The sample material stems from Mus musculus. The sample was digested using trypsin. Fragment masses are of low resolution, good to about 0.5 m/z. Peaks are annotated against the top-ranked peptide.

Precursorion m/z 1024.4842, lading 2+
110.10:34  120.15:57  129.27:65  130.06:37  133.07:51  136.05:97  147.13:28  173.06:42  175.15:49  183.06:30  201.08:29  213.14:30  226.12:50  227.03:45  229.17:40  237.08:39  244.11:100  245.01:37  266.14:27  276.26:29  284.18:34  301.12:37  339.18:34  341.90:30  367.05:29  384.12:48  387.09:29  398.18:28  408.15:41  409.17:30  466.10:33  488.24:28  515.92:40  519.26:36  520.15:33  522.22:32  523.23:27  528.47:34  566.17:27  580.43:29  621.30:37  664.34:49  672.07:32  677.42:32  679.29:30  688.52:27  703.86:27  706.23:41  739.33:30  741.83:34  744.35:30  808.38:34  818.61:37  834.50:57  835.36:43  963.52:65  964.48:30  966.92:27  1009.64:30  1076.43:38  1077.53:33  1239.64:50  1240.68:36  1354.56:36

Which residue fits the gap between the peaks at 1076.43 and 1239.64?
For a gap of 163.21, the match is tyrosine (Y), with residue mass 163.06.

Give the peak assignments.
  147.13 y1 +K
  409.17 y3 +FD
  664.34 y5 +RV
  834.50 y7 +GL
  963.52 y8 +E
  1076.43 y9 +L
  1239.64 y10 +Y
  1354.56 y11 +D
  966.92 y16^2
  244.11 b2 +DQ
  301.12 b3 +G
  226.12 b2-H2O
  384.12 b4-H2O
  120.15 imm. F
  136.05 imm. Y
  964.48 y8+i
  1077.53 y9+i
  1240.68 y10+i

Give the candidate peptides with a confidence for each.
{"DQGTYEDYLEGLRVFDK": "99%"}

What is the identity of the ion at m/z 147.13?
At m/z 147.13: y1, corresponding to the last residue (K), charge 1+.

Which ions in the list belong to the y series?
y1, y3, y5, y7, y8, y9, y10, y11 and y16.

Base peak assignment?
That peak, m/z 244.11, is b2: the first 2 residues (DQ), charge 1+.

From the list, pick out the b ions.
b2 and b3.